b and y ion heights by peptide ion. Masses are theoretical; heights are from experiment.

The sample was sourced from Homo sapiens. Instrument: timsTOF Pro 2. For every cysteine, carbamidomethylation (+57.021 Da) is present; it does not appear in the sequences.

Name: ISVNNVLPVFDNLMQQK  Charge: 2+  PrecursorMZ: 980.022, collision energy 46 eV
275.171 9 y2
300.192 8 b3
403.230 8 y3
414.235 13 b4
528.278 29 b5
534.270 20 y4
627.346 98 b6
647.354 6 y5
740.430 54 b7
761.397 16 y6
837.483 4 b8
876.424 20 y7
936.551 13 b9
1023.493 16 y8
1083.620 2 b10
1122.561 7 y9
1198.647 4 b11
1219.614 100 y10
1312.690 2 b12
1332.698 37 y11
1425.774 3 b13
1431.766 3 y12
1545.809 3 y13
1556.814 2 b14
1659.852 2 y14
1684.873 4 b15

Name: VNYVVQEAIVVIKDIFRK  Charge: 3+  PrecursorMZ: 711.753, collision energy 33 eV
214.119 68 b2
377.182 76 b3
476.250 65 b4
559.358 100 y9++
563.366 64 y4
575.319 14 b5
678.393 28 y5
715.940 81 y12++
728.432 71 b13++
779.969 67 y13++
806.488 43 y6
829.504 95 y14++
879.038 68 y15++
919.572 51 y7
960.569 74 y16++
1017.591 56 y17++
1018.641 43 y8
1117.709 28 y9
1301.830 16 y11

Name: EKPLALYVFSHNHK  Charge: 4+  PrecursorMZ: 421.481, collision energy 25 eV
258.145 63 b2
284.172 36 y2
385.191 5 y6++
398.215 46 y3
434.725 100 y7++
516.257 69 y8++
535.274 23 y4
539.319 37 b5
572.799 54 y9++
622.306 51 y5
652.403 45 b6
769.374 49 y6
815.466 62 b7
868.442 54 y7
914.535 54 b8
1031.506 36 y8
1285.694 5 b11

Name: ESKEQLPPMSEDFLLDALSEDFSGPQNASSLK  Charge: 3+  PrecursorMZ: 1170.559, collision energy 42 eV
434.261 65 y4
619.341 16 y6
715.362 68 b6
747.400 68 y7
844.452 51 y8
901.474 38 y9
930.440 69 b16++
965.959 100 b17++
988.506 56 y10
1022.501 74 b18++
1130.538 83 b20++
1250.601 35 y12
1256.583 40 b11
1305.102 48 b23++
1503.190 8 b27++

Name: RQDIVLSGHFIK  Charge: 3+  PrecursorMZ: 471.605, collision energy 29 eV
260.197 20 y2
344.692 52 y6++
400.194 26 b3
401.235 31 y7++
406.735 33 b7++
407.265 15 y3
503.775 38 b9++
513.278 71 b4
544.324 77 y4
601.346 34 y5
612.346 58 b5
688.378 100 y6
725.430 28 b6
801.462 21 y7
812.462 16 b7
869.484 22 b8
900.530 26 y8
1006.543 18 b9

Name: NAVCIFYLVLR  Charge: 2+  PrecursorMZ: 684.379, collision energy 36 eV
285.156 10 b3
288.203 16 y2
387.271 7 y3
445.186 14 b4
500.355 39 y4
558.270 10 b5
663.419 19 y5
705.339 16 b6
810.487 92 y6
868.402 6 b7
923.571 43 y7
981.486 12 b8
1080.555 5 b9
1083.602 100 y8
1182.670 19 y9
1193.639 1 b10
1253.708 11 y10

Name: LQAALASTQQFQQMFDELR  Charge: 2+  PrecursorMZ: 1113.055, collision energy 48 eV
242.150 100 b2
384.224 35 b4
417.246 27 y3
532.273 56 y4
568.345 37 b6
679.341 62 y5
756.425 21 b8
810.381 37 y6
884.484 57 b9
1012.542 41 b10
1066.499 66 y8
1287.669 7 b12
1341.626 31 y10
1469.684 53 y11
1546.768 21 b14
1657.764 17 y13

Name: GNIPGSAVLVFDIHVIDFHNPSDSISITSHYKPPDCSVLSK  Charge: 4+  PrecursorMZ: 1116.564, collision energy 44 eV
285.156 65 b3
382.208 89 b4
453.223 69 y8++
526.262 50 b6
565.797 6 y10++
597.299 47 b7
647.329 57 y11++
696.367 39 b8
715.858 100 y12++
759.375 72 y13++
809.452 46 b9
908.520 42 b10
1002.492 34 y9
1016.536 73 b19++
1055.588 27 b11